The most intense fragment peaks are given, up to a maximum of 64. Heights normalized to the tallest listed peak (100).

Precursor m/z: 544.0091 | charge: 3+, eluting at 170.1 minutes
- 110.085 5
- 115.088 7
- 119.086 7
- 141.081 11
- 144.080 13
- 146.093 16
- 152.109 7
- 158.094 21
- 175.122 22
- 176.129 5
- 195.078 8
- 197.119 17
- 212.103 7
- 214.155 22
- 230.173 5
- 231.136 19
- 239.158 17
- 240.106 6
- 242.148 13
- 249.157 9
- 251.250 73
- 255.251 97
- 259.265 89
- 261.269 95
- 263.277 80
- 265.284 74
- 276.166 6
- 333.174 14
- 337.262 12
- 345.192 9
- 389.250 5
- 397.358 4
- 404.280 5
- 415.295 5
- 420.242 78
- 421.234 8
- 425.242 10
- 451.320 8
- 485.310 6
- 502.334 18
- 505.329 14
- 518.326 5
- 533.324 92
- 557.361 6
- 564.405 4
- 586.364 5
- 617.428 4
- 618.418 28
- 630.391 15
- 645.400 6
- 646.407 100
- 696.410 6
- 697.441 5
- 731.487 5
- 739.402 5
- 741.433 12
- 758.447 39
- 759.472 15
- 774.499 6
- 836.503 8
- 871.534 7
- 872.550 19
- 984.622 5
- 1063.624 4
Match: [TMTpro]-DLLILQQLLTR
Match probability: 99%
Cleavages seen: 9 of 10
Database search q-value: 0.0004
Neutral mass: 1629.005 Da
Order not fixed by the main ion series: T10-R11
Fragment annotation: y1-NH3 (158.09), y2 (276.17), y3 (389.25), b1 (420.24), y4-NH3 (485.31), y4 (502.33), a2 (505.33), b2 (533.32), a3 (618.42), y5 (630.39), b3 (646.41), y6 (758.45), y7 (871.53), y8 (984.62)

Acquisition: organism=Cricetulus griseus. Conditions of this sample: run type: fraction series; strain: CHO-K1 GS; material: cells; extract: tryptic peptides, high pH reversed-phase fraction; fraction: fraction 4. Protease: trypsin. What were the spectra measured on? timsTOF Pro.